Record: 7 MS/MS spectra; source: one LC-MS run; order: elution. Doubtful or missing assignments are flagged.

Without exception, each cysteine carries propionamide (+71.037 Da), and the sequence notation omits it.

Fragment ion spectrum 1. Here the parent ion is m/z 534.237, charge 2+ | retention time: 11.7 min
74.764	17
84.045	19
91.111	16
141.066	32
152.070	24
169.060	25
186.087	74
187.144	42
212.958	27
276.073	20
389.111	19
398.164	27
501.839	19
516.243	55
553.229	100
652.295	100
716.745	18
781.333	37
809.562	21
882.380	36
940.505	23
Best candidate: ANTEVGDM[Dioxidation]AK 0.40; else none of these 0.60
Precursor neutral mass: 1066.459 Da
Ion assignments:
74.764	17	?
84.045	19	imm. E-H2O
91.111	16	?
141.066	32	?
152.070	24	?
169.060	25	b2-NH3
186.087	74	b2
187.144	42	?
212.958	27	?
276.073	20	?
389.111	19	?
398.164	27	b4-H2O
501.839	19	?
516.243	55	?
553.229	100	y5
652.295	100	y6
716.745	18	?
781.333	37	y7
809.562	21	?
882.380	36	y8
940.505	23	?

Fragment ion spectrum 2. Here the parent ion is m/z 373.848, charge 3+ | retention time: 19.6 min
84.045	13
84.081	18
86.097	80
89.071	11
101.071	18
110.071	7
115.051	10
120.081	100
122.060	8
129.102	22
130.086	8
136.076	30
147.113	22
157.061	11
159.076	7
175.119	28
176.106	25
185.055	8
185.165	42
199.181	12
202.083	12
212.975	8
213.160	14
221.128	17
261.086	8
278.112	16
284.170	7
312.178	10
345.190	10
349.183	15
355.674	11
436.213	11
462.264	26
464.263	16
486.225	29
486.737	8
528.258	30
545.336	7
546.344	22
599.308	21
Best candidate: SNYNLPM[Oxidation]HK 0.65; else FTGSQICHR 0.15; else none of these 0.20
Precursor neutral mass: 1118.522 Da
Ion assignments (best match):
84.045	13	?
84.081	18	imm. K-NH3
86.097	80	imm. L/I
89.071	11	?
101.071	18	?
110.071	7	imm. H
115.051	10	?
120.081	100	?
122.060	8	?
129.102	22	y1-H2O
130.086	8	y1-NH3
136.076	30	imm. Y
147.113	22	y1
157.061	11	?
159.076	7	?
175.119	28	?
176.106	25	?
185.055	8	b2-NH3
185.165	42	?
199.181	12	?
202.083	12	b2
212.975	8	?
213.160	14	?
221.128	17	?
261.086	8	?
278.112	16	?
284.170	7	y2
312.178	10	?
345.190	10	?
349.183	15	?
355.674	11	?
436.213	11	?
462.264	26	?
464.263	16	y4-CH4SO
486.225	29	?
486.737	8	?
528.258	30	y4
545.336	7	?
546.344	22	?
599.308	21	?

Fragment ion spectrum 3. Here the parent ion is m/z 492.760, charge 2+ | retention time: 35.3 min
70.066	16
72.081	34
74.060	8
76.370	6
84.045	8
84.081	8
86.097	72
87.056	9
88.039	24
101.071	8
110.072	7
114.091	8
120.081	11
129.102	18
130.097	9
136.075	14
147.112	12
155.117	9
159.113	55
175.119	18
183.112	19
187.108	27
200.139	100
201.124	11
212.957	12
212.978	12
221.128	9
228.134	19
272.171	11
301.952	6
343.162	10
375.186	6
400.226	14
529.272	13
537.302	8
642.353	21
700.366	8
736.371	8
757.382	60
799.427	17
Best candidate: NIDLQ[Deamidated]QPR 0.90; else NIDLQQ[Deamidated]PR 0.05
The doubt is over which residue is modified.
Elemental formula: C41H69N13O15 | Monoisotopic mass: 983.5036 Da | Source protein: Cubilin (CUBN, F1MKV7) | Species: Bos taurus | Precursor neutral mass: 983.505 Da
Ion assignments (best match):
70.066	16	imm. P
72.081	34	?
74.060	8	?
76.370	6	?
84.045	8	imm. Q-NH3
84.081	8	?
86.097	72	imm. L/I
87.056	9	a1
88.039	24	imm. D
101.071	8	imm. Q
110.072	7	?
114.091	8	?
120.081	11	?
129.102	18	?
130.097	9	?
136.075	14	?
147.112	12	?
155.117	9	?
159.113	55	?
175.119	18	y1
183.112	19	?
187.108	27	?
200.139	100	a2
201.124	11	?
212.957	12	?
212.978	12	?
221.128	9	?
228.134	19	b2
272.171	11	y2
301.952	6	?
343.162	10	b3
375.186	6	?
400.226	14	y3
529.272	13	y4
537.302	8	?
642.353	21	y5
700.366	8	?
736.371	8	?
757.382	60	y6
799.427	17	?

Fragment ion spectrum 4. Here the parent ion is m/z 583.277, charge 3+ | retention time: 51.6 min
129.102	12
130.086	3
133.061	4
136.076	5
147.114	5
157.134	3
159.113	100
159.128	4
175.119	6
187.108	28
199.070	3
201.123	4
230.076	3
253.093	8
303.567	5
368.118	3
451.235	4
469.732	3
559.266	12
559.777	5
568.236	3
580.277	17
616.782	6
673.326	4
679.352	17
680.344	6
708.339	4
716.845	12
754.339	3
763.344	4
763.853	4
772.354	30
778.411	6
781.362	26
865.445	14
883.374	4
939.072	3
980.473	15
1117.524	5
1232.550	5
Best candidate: SVESLDHDSVVEM[Dioxidation]IR 0.85; else none of these 0.15
Elemental formula: C71H118N20O29S | Monoisotopic mass: 1746.8094 Da | Source protein: Na(+)/H(+) exchange regulatory cofactor NHE-RF3 (PDZK1, Q3T0X8) | Species: Bos taurus | Precursor neutral mass: 1746.809 Da
Ion assignments:
129.102	12	?
130.086	3	?
133.061	4	?
136.076	5	?
147.114	5	?
157.134	3	?
159.113	100	a2
159.128	4	?
175.119	6	y1
187.108	28	b2
199.070	3	?
201.123	4	internal SL
230.076	3	?
253.093	8	internal DH
303.567	5	?
368.118	3	internal DHD
451.235	4	y3
469.732	3	?
559.266	12	y9++
559.777	5	?
568.236	3	?
580.277	17	y4
616.782	6	y10++
673.326	4	y11++
679.352	17	y5
680.344	6	?
708.339	4	y12-NH3++
716.845	12	y12++
754.339	3	?
763.344	4	?
763.853	4	?
772.354	30	y13-H2O++
778.411	6	y6
781.362	26	y13++
865.445	14	y7
883.374	4	b8
939.072	3	?
980.473	15	y8
1117.524	5	y9
1232.550	5	y10

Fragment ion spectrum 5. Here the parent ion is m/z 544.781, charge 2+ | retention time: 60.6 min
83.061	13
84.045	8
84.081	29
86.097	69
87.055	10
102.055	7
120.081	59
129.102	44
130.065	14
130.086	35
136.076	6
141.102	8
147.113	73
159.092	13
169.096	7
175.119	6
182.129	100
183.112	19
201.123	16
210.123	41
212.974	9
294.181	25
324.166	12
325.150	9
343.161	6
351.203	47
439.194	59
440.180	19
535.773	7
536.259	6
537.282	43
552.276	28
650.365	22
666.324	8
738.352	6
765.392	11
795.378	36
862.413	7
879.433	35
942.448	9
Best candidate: none found
Precursor neutral mass: 1087.547 Da

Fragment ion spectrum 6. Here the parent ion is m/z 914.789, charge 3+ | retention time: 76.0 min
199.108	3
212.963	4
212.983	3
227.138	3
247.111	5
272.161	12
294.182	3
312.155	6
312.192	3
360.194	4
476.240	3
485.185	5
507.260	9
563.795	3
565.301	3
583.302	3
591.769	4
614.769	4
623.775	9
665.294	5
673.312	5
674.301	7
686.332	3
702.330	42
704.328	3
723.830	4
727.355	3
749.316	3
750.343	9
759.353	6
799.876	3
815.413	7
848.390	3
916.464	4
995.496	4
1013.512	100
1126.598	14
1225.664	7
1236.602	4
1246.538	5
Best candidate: VATPVDWKN[Deamidated]GDSVM[Oxidation]VLPTIPEEEAK 0.90
Elemental formula: C121H192N28O42S | Monoisotopic mass: 2741.3470 Da | Source protein: Peroxiredoxin-6 (PRDX6, O77834) | Species: Bos taurus | Precursor neutral mass: 2741.345 Da
Ion assignments:
199.108	3	internal TP
212.963	4	?
212.983	3	?
227.138	3	?
247.111	5	internal VM[Oxidation]
272.161	12	b3
294.182	3	internal LPT-H2O
312.155	6	internal PVD
312.192	3	internal LPT
360.194	4	internal M[Oxidation]VL
476.240	3	y4
485.185	5	internal PEEE
507.260	9	y9++
563.795	3	y10++
565.301	3	b6-H2O
583.302	3	b6
591.769	4	?
614.769	4	?
623.775	9	?
665.294	5	?
673.312	5	?
674.301	7	?
686.332	3	?
702.330	42	y6
704.328	3	?
723.830	4	?
727.355	3	?
749.316	3	?
750.343	9	b14-H2O++
759.353	6	b14++
799.876	3	b15-H2O++
815.413	7	y7
848.390	3	?
916.464	4	y8
995.496	4	?
1013.512	100	y9
1126.598	14	y10
1225.664	7	y11
1236.602	4	?
1246.538	5	?

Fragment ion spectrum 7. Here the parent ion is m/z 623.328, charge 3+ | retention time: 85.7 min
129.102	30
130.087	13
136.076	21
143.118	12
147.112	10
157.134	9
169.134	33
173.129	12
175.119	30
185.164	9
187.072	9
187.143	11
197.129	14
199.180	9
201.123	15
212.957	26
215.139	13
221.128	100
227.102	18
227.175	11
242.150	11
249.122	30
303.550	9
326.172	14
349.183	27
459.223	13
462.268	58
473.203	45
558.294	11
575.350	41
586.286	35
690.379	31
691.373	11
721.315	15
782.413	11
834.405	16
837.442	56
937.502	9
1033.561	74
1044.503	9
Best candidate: TFPEVM[Oxidation]IPVFDILSSR isolated at M+1 0.95
Elemental formula: C86H135N19O25S | Monoisotopic mass: 1865.9597 Da | Source protein: Ubiquitin conjugation factor E4 A (UBE4A, A5PKG6) | Species: Bos taurus | Precursor neutral mass: 1866.962 Da (M+1 peak)
Ion assignments:
129.102	30	?
130.087	13	?
136.076	21	?
143.118	12	?
147.112	10	?
157.134	9	?
169.134	33	internal PV-CO
173.129	12	internal LS-CO
175.119	30	y1
185.164	9	?
187.072	9	?
187.143	11	?
197.129	14	internal PV
199.180	9	internal IL-CO
201.123	15	internal LS
212.957	26	?
215.139	13	?
221.128	100	a2
227.102	18	internal PE
227.175	11	internal IL
242.150	11	?
249.122	30	b2
303.550	9	?
326.172	14	internal PEV
349.183	27	y3
459.223	13	internal PVFD
462.268	58	y4
473.203	45	internal PEVM[Oxidation]
558.294	11	?
575.350	41	y5
586.286	35	internal PEVM[Oxidation]I
690.379	31	y6
691.373	11	?
721.315	15	b6
782.413	11	?
834.405	16	b7
837.442	56	y7
937.502	9	?
1033.561	74	y9
1044.503	9	?

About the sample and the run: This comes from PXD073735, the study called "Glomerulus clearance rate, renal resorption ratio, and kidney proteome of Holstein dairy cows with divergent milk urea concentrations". Source species: Bos taurus. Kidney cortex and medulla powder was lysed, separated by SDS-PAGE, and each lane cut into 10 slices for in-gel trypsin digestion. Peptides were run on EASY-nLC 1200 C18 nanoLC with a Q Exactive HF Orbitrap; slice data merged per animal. Sample conditions: strain: German Holstein; material: kidney cortex and medulla; medium: total mixed ration, 15% crude protein. The proteins underwent trypsin digestion. Measured on Q Exactive HF.